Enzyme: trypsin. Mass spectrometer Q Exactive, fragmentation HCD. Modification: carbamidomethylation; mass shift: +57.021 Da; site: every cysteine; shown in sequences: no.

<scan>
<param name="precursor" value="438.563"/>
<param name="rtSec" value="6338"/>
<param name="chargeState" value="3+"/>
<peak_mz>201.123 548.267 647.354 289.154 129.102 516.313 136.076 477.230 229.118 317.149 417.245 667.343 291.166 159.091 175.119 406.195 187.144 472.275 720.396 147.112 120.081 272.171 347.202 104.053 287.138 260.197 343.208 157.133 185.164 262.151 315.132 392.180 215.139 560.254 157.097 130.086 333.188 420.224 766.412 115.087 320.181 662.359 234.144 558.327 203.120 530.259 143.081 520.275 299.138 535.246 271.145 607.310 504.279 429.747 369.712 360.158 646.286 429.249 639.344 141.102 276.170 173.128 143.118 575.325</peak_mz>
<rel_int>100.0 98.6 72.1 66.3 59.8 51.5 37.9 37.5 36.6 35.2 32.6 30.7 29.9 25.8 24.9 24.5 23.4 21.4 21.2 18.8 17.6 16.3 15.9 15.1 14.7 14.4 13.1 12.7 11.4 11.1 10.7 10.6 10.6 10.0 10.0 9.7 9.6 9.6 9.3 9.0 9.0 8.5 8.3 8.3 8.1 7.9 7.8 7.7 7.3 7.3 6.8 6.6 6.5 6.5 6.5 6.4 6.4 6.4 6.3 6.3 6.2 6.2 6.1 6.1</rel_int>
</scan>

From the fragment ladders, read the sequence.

Taking the precursor at m/z 438.563 with its charge of 3+, we get a neutral mass of 1312.667 Da.

y series from the C-terminal end, starting value H2O + H+ (19.018):
y1 147.112: +128.094 = K
y2 234.144: +87.032 = S
y3 291.166: +57.022 = G
y4 406.195: +115.029 = D
y5 477.230: +71.035 = A
y6 548.267: +71.037 = A
Taking the last y ion from MH+ leaves 765.41 = residues left unassigned

Take a proton (1.007) as the start and read the b series from the N-terminus:
b2 276.170: +275.163 = tentatively F + K, order unknown
b4 504.279: +228.109 = tentatively D + L/I, or E + V, or M + P, order unknown
b5 667.343: +163.064 = Y
b6 766.412: +99.069 = V

Combined: [275.163 Da][228.109 Da]YVAADGSK. These steps give only the mass of each gap.

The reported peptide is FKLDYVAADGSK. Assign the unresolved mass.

FK accounts for the 275.163 gap (calc. 275.163).
LD accounts for the 228.109 gap (calc. 228.111).
Calculated mass 1312.666 Da; observed 1312.667 Da.

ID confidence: near certain
Ions assigned: [(548.267, "y(6)+"), (129.102, "y(1)-H2O+"), (136.076, "immonium Y"), (477.230, "y(5)+"), (667.343, "b(5)+"), (291.166, "y(3)+"), (406.195, "y(4)+"), (147.112, "y(1)+"), (120.081, "immonium F"), (315.132, "internal AADG"), (392.180, "internal LDY"), (130.086, "y(1)-NH3+"), (766.412, "b(6)+"), (234.144, "y(2)+"), (530.259, "y(6)-H2O+"), (520.275, "internal KLDY"), (504.279, "b(4)+"), (639.344, "a(5)+"), (276.170, "b(2)+")]